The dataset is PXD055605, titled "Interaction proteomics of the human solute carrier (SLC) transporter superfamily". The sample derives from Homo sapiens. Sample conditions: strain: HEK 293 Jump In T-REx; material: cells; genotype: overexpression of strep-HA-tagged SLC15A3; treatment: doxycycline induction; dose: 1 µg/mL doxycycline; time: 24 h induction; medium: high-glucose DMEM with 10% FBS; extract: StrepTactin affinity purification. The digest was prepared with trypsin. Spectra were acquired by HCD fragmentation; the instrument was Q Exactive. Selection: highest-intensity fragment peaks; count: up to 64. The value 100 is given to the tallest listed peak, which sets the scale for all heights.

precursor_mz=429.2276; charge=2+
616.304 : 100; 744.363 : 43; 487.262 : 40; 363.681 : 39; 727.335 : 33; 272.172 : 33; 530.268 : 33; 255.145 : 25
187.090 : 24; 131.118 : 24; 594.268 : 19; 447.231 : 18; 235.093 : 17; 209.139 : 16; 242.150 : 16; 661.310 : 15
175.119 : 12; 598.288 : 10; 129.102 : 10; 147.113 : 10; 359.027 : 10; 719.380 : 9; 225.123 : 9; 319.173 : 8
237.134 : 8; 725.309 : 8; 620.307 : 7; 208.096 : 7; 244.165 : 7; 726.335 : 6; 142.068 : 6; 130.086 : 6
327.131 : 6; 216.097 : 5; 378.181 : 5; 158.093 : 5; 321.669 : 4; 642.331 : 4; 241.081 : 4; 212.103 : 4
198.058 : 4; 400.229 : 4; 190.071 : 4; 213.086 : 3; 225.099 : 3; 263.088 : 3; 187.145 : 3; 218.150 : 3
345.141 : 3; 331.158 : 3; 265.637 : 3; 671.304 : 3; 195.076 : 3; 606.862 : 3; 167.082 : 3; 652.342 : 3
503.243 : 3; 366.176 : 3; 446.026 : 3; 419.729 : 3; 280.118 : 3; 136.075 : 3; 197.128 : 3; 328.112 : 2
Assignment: IQESQPR
Est. probability: 99%
Other contenders: none
Mods: none | Formula: C35H60N12O13 | Monoisotopic mass: 856.4403 Da | Error: +0.4 ppm | Cleavages seen: 6 of 6 | Organism: Homo sapiens
Peak assignments: 158.093 -> y(1)-NH3, 175.119 -> y(1), 216.097 -> internal SQ, 225.123 -> b(2)-NH3, 242.150 -> b(2), 255.145 -> y(2)-NH3, 272.172 -> y(2), 327.131 -> internal QES-H2O, 345.141 -> internal QES, 363.681 -> y(6)-H2O++, 400.229 -> y(3), 487.262 -> y(4), 598.288 -> y(5)-H2O, 616.304 -> y(5), 727.335 -> y(6)-NH3, 744.363 -> y(6)